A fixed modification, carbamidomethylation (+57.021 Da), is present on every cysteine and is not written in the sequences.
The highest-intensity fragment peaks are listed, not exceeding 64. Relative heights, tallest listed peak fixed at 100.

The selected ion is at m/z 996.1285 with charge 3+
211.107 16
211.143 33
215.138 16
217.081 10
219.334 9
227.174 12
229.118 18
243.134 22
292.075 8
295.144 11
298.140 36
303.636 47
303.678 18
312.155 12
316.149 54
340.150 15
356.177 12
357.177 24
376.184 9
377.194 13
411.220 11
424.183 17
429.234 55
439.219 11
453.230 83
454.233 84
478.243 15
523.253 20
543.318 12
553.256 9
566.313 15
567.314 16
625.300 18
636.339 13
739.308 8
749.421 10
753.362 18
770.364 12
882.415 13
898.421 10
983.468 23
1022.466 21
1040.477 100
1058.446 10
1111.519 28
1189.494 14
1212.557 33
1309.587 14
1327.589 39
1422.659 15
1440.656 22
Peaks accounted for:
m/z 377.194: y3 +AMR
m/z 478.243: y4 +T
m/z 753.362: y6 +QF
m/z 882.415: y7 +E
m/z 983.468: y8 +T
m/z 1040.477: y9 +G
m/z 1111.519: y10 +A
m/z 1212.557: y11 +T
m/z 1327.589: y12 +D
m/z 1440.656: y13 +L
m/z 357.177: b3 +QVE
m/z 1022.466: y9-H2O
m/z 1309.587: y12-H2O
m/z 1422.659: y13-H2O
m/z 211.107: b2-NH3
m/z 340.150: b3-NH3
m/z 439.219: b4-NH3
m/z 553.256: b5-H2O
Suggested sequence: QVEVDGQQCM[+15.9949]LEILDTAGTEQFTAMR (very likely)
Modifications: oxidation on M10
Molecular formula: C123H200N34O46S3
Calculated mass: 2985.3518 Da
Error: +4.0 ppm
Explained intensity: 37%
Protein match: Ras-related protein Rap-1 (rap-1, Q18246)
Organism: Caenorhabditis elegans
Observed mass: 2985.364 Da

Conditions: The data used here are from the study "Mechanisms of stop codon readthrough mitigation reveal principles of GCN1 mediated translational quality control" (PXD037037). The study covers Caenorhabditis elegans and Homo sapiens. Proteins were proteolysed with trypsin. These are HCD spectra acquired on Q Exactive HF.